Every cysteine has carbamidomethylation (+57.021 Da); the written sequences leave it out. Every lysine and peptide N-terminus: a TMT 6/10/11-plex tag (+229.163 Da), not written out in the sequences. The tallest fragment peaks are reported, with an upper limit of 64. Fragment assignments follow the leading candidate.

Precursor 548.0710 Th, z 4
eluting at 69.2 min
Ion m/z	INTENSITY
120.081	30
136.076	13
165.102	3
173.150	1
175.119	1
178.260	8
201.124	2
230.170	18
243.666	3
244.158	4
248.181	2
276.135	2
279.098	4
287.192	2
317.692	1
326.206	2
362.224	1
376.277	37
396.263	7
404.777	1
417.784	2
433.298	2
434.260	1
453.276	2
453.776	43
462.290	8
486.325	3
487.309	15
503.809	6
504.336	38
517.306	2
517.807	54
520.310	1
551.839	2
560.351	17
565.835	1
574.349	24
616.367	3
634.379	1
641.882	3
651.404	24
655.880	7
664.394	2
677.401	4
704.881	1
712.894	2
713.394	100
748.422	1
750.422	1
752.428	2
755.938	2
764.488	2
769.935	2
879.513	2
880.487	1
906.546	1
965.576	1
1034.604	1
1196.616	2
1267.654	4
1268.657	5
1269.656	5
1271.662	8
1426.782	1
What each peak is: {"376.277": "y1 +K", "504.336": "y2 +Q", "651.404": "y3 +F", "326.206": "y3²⁺", "764.488": "y4 +I", "879.513": "y5 +D", "287.192": "b1 +G", "434.260": "b2 +F", "396.263": "b3²⁺ +K", "906.546": "b4 +D", "453.776": "b4²⁺", "1034.604": "b5 +Q", "517.807": "b5²⁺", "574.349": "b6²⁺ +I", "655.880": "b7²⁺ +Y", "713.394": "b8²⁺ +D", "769.935": "b9²⁺ +I", "486.325": "y2-H2O", "487.309": "y2-NH3", "244.158": "y2-NH3²⁺", "634.379": "y3-NH3", "317.692": "y3-NH3²⁺", "565.835": "b6-NH3²⁺", "704.881": "b8-NH3²⁺", "276.135": "int FQ", "279.098": "int YD", "748.422": "int FKDQ", "120.081": "imm. F", "136.076": "imm. Y", "230.170": "tag ion"}
Possible peptides:
#1 GFKDQIYDIFQK, 0.99
Modifications: only the fixed ones; Chemical formula: C95[13C]12H164N19[15N]3O26; Monoisotopic mass: 2188.2501 Da; Explained intensity: 80%; Bond coverage: 11 of 11; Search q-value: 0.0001; Neutral mass: 2188.255 Da

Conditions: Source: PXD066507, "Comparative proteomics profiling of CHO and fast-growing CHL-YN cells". Material from Cricetulus griseus was analysed. Sample conditions: tmt channels: CHO-K1-IgG cells, CHL-YN-IgG cells, lung tissue (triplicates); fraction: 24. Cleavage enzyme: trypsin. Recorded with HCD fragmentation (instrument: Orbitrap Fusion Lumos).